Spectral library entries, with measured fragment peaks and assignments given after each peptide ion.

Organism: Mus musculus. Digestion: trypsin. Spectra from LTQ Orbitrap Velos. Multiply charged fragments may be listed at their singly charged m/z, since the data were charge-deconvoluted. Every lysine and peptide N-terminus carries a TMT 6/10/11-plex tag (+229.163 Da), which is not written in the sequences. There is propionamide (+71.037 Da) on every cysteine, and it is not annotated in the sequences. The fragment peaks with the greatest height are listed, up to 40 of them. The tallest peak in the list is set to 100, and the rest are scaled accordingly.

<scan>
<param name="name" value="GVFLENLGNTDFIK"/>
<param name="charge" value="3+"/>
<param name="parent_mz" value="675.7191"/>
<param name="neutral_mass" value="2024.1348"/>
<mz_array>104.114 115.281 135.924 146.355 149.931 154.507 172.786 199.922 230.169 376.277 386.259 437.834 489.362 533.330 636.432 646.412 751.453 775.465 861.510 889.496 1002.579 1059.597 1524.440 1524.543 1665.075 1674.663 1686.430 1758.338</mz_array>
<intensity_array>13 17 13 15 12 12 15 13 18 75 13 10 29 24 33 30 29 58 14 100 22 25 11 11 14 13 17 13</intensity_array>
<ion>"" "" "" "" "" "" "" "" "tag ion" "y1" "b2" "" "y2" "b3" "y3" "b4" "y4" "b5" "" "b6" "b7" "b8" "" "" "" "" "" ""</ion>
</scan>
Probability: 99%

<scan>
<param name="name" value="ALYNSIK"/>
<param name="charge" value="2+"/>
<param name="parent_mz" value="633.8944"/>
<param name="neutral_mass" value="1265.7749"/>
<mz_array>136.078 175.160 186.157 188.163 229.171 230.174 248.186 273.217 278.118 301.213 365.247 375.278 376.282 386.303 414.299 460.228 489.367 549.371 576.402 577.361 673.420 690.448 691.407 697.401 750.447 760.428 778.446 803.342 853.513 863.535 891.542 909.541 966.594 1037.638 1091.657 1092.650 1107.619 1109.678 1249.789 1266.806</mz_array>
<intensity_array>4 6 2 9 2 84 7 26 2 50 3 2 37 13 33 2 10 7 14 16 3 16 20 2 5 4 22 2 19 5 9 3 15 12 2 7 2 100 3 56</intensity_array>
<ion>"imm Y" "" "" "" "" "tag ion" "" "a1" "YN internal" "b1" "" "" "y1" "a2" "b2" "" "y2" "a3" "y3" "b3" "y4-NH3" "y4" "b4" "" "a5" "b5-H2O" "b5" "" "y5" "" "" "" "y6" "" "" "" "" "" "" "precursor"</ion>
</scan>
Probability: 99%

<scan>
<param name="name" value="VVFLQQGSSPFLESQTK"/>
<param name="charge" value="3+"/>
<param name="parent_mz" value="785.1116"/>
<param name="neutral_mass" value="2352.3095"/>
<mz_array>101.071 102.159 122.508 124.156 168.616 169.917 217.134 230.168 245.129 344.734 376.276 408.765 427.670 428.313 477.324 501.306 501.796 575.377 589.838 592.649 605.383 688.464 692.416 803.445 815.553 816.521 821.462 934.554 944.587 1001.591 1027.430 1081.592 1088.627 1089.651 1157.667 1158.651 1175.674 1178.652 1505.261 1860.702</mz_array>
<intensity_array>28 14 12 14 13 12 39 20 50 17 33 21 12 23 58 25 18 66 39 12 36 94 86 17 12 100 92 23 28 25 13 22 40 15 36 23 86 84 13 13</intensity_array>
<ion>"imm Q" "" "" "" "" "" "PF-CO internal" "" "PF internal" "" "y1" "" "" "b2" "y2" "" "" "b3" "y8²⁺" "" "y3" "b4" "y4" "y5-H2O" "" "b5" "y5" "y6" "b6" "b7" "" "y7" "b8" "" "b9-H2O" "b9-NH3" "b9" "y8" "" ""</ion>
</scan>
Probability: 99%

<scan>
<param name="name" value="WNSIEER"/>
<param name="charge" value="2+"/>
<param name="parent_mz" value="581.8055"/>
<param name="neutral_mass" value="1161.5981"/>
<mz_array>102.055 112.088 116.071 136.076 158.093 175.119 188.160 198.009 230.171 253.999 269.125 273.212 287.136 301.209 304.162 376.277 398.166 416.251 436.277 457.122 464.270 487.309 505.319 521.292 530.293 538.322 589.332 617.327 618.256 667.357 702.414 730.413 747.366 800.284 818.300 859.454 933.444 988.473 1005.481 1162.607</mz_array>
<intensity_array>11 7 7 8 12 48 5 7 66 8 6 11 5 8 44 8 4 7 4 5 8 10 8 8 14 15 6 31 5 5 6 13 12 4 5 17 7 6 100 42</intensity_array>
<ion>"imm E" "imm R-NH3" "" "" "y1-NH3" "y1" "" "" "tag ion" "" "" "" "y2-NH3" "" "y2" "" "" "b1" "" "" "" "" "" "" "b2" "" "a3" "b3" "" "" "a4" "b4" "y6" "" "" "b5" "" "" "" "precursor"</ion>
</scan>
Probability: 99%